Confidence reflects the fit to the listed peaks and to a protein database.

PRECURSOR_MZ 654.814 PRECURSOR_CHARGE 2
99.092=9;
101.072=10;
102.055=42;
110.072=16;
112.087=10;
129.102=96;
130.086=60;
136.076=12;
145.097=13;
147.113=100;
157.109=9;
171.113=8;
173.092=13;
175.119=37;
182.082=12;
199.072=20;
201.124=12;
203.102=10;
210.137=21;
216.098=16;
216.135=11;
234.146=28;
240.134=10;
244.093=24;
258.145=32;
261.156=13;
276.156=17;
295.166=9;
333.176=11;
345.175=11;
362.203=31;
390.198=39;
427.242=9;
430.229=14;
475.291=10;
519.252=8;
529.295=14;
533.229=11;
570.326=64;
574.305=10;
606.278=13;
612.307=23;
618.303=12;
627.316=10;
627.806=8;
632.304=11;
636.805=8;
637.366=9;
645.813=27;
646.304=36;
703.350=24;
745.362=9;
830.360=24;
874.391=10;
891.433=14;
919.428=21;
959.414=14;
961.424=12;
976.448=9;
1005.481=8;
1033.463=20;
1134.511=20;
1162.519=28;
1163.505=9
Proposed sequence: RAAQFESEGGEK 0.99
Mods: none; Chemical formula: C54H85N17O21; Cleavages seen: 7 of 11; Protein match: Histone deacetylase 1 (hda-1, O17695); Position in protein: 445-456; Species: Caenorhabditis elegans; Observed mass: 1307.613 Da; Residues the ladder does not order: R1-Q4, S7-E8
Interpreted peaks: 101.072 -> imm. Q; 102.055 -> imm. E; 112.087 -> imm. R-NH3; 129.102 -> y1-H2O; 130.086 -> y1-NH3; 147.113 -> y1; 210.137 -> b2-H2O; 244.093 -> internal-EGG; 258.145 -> y2-H2O; 276.156 -> y2; 333.176 -> y3; 390.198 -> y4; 427.242 -> b4; 574.305 -> b5; 606.278 -> y6; 645.813 -> parent-H2O²⁺; 646.304 -> parent-NH3²⁺; 703.350 -> b6; 891.433 -> a8; 919.428 -> b8; 959.414 -> b9-NH3; 976.448 -> b9; 1005.481 -> a10; 1033.463 -> b10; 1134.511 -> y11-H2O; 1162.519 -> b11

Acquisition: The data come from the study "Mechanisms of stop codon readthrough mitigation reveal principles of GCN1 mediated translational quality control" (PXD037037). The study's record names Caenorhabditis elegans and Homo sapiens. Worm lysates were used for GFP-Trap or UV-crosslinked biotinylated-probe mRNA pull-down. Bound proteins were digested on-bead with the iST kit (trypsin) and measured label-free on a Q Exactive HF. Proteolytic enzyme: trypsin. Spectra from Q Exactive HF, fragmentation method HCD.